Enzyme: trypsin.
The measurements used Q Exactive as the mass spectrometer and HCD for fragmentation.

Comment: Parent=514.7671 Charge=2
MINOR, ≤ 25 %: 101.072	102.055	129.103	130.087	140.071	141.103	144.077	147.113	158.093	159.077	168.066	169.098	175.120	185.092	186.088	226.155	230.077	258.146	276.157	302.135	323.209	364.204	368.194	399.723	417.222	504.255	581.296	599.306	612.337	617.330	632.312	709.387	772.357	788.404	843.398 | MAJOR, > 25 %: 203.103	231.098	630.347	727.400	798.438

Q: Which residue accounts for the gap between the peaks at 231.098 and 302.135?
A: Measured gap 71.037 versus residue mass 71.037: a match to alanine (A).

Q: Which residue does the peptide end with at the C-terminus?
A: Residue: lysine (K).

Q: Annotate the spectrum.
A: 147.113 -> y1; 276.157 -> y2; 630.347 -> y5; 727.400 -> y6; 364.204 -> y6++; 798.438 -> y7; 399.723 -> y7++; 231.098 -> b2; 302.135 -> b3; 129.103 -> y1-H2O; 130.087 -> y1-NH3; 258.146 -> y2-H2O; 612.337 -> y5-H2O; 709.387 -> y6-H2O; 203.103 -> a2; 141.103 -> AP-CO internal; 169.098 -> AP internal; 226.155 -> PK internal; 323.209 -> PPK internal; 581.296 -> PPKEE internal; 102.055 -> immonium E

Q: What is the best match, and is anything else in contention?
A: TEAPPKEEK (firm)

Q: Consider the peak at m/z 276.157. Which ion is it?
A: The peak at m/z 276.157 is y2: the last 2 residues (EK), charge 1+.

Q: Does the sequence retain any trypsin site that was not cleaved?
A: The number of missed sites is 1: after K6.

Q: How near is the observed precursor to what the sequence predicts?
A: The m/z should be 514.7666 in theory, so the error is +1.0 ppm.